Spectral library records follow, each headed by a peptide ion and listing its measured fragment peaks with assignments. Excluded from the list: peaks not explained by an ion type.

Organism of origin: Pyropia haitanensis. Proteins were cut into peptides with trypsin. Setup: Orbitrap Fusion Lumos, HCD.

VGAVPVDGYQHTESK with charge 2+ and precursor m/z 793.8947
228.1344|100 = b3
1260.5885|93 = y11
631.3015|36 = y11++ isotope
299.2087|30 = a4
1064.4644|29 = y9
630.8025|27 = y11++
157.0968|26 = b2
949.4367|21 = y8
169.1337|17 = int(VP-CO)
1243.5697|16 = y11-NH3
1242.5759|15 = y11-H2O
1163.5315|13 = y10
601.2888|12 = y5
327.2025|8 = b4
312.1562|8 = int(PVD)
234.1444|7 = y2
197.1298|6 = int(VP)
200.1397|5 = a3
Estimated confidence: confident, 99%

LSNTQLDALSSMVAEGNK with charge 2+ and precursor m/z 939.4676
922.4385|100 = y9
518.2568|98 = y5
1221.5869|91 = y12
1334.6665|58 = y13
1106.5502|47 = y11
835.3881|45 = y8
617.3259|43 = y6
318.1785|42 = y3
1035.4965|41 = y10
447.2195|38 = y4
387.1882|37 = int(DALS)
398.2033|27 = b4-H2O
Estimated confidence: confident, 99%